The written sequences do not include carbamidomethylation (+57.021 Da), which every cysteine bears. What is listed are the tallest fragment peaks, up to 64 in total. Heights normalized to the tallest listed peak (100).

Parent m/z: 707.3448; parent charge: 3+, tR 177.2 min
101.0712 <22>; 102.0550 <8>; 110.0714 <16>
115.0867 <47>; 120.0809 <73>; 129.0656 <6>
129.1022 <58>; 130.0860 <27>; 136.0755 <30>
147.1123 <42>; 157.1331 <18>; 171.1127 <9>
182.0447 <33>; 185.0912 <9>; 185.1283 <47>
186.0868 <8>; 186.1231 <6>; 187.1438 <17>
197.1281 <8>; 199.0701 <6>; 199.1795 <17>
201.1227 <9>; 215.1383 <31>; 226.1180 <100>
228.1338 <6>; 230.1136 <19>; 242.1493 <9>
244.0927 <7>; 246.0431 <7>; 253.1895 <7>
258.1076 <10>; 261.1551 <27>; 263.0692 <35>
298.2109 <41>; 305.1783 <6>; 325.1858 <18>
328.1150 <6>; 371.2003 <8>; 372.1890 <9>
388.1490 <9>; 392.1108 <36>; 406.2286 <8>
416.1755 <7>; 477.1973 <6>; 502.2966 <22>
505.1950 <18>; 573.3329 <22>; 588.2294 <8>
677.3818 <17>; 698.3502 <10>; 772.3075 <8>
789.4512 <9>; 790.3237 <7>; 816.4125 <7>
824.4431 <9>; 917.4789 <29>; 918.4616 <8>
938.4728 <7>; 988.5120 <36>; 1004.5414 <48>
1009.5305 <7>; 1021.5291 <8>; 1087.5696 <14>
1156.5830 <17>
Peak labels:
147.11: y1
261.16: y2
502.30: y4
573.33: y5
816.41: y7
988.51: y9
1087.57: y10
263.07: b2
392.11: b3
505.20: b4
129.10: y1-H2O
130.09: y1-NH3
371.20: y3-H2O
372.19: y3-NH3
199.07: b2-CH4SO
328.12: b3-CH4SO
588.23: b5-H2O
790.32: b7-H2O
477.20: a4
325.19: PQV internal
416.18: ATDQ internal
101.07: imm(Q)
102.06: imm(E)
Best hit: DM[+15.9949]EITTTPQVATDQALQNK - high
Mods: oxidation on M2; Chemical formula: C87H146N24O35S; Monoisotopic mass: 2119.0103 Da; Bond coverage: 10 of 18; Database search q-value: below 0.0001; Protein: Aminopeptidase (TRIADDRAFT_35766, B3RU54); Measured neutral mass: 2119.013 Da; Stretches of unproven order: D1-M2, T5-Q9, A11-T12, D13-Q14, L16-Q17

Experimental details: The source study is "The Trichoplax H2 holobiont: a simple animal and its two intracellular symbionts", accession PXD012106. The sample under study is from Trichoplax sp. H2. Sample details: material: whole animals. For digestion, trypsin was used. Setup: Q Exactive, HCD.